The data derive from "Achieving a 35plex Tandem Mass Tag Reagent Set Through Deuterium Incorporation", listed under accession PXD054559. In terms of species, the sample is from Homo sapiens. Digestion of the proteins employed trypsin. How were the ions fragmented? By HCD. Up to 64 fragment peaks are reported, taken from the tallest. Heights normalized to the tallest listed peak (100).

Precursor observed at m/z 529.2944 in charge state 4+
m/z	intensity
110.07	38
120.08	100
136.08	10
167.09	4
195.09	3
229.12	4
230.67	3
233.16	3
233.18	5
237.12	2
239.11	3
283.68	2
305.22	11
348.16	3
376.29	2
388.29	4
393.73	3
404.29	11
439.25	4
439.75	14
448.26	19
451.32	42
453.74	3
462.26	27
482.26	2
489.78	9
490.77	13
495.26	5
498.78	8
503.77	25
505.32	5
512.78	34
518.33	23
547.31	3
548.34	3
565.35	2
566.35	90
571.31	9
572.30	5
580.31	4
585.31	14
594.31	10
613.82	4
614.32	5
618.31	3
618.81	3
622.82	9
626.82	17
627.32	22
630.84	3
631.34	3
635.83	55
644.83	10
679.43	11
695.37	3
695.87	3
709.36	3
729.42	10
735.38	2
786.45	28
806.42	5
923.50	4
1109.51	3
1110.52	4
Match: [TMTpro]-VNPNGHTYTFIDK[TMTpro] - confident, 99%
Modifications: a TMTpro tag on the N-terminus and a TMTpro tag on K13
Monoisotopic mass: 2113.1453 Da
Backbone bonds with an ion: 11 of 12
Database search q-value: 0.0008
Measured neutral mass: 2113.148 Da
Order taken from the database: P3-N4
Peaks accounted for:
110.07	38	imm. H
120.08	100	imm. F
136.08	10	imm. Y
167.09	4	internal GH-CO
195.09	3	internal GH
229.12	4	internal ID
230.67	3	n/a
233.16	3	n/a
233.18	5	n/a
237.12	2	n/a
239.11	3	internal HT
283.68	2	y2++
305.22	11	intact tag
348.16	3	n/a
376.29	2	a1
388.29	4	n/a
393.73	3	n/a
404.29	11	b1
439.25	4	n/a
439.75	14	n/a
448.26	19	n/a
451.32	42	y1
453.74	3	b6-NH3++
462.26	27	b6++
482.26	2	n/a
489.78	9	n/a
490.77	13	n/a
495.26	5	n/a
498.78	8	n/a
503.77	25	b7-H2O++
505.32	5	n/a
512.78	34	b7++
518.33	23	b2
547.31	3	n/a
548.34	3	y2-H2O
565.35	2	n/a
566.35	90	y2
571.31	9	n/a
572.30	5	n/a
580.31	4	n/a
585.31	14	b8-H2O++
594.31	10	b8++
613.82	4	n/a
614.32	5	n/a
618.31	3	n/a
618.81	3	n/a
622.82	9	n/a
626.82	17	n/a
627.32	22	n/a
630.84	3	n/a
631.34	3	n/a
635.83	55	b9-H2O++
644.83	10	b9++
679.43	11	y3
695.37	3	n/a
695.87	3	n/a
709.36	3	b10-H2O++
729.42	10	b4
735.38	2	n/a
786.45	28	b5
806.42	5	n/a
923.50	4	b6
1109.51	3	n/a
1110.52	4	n/a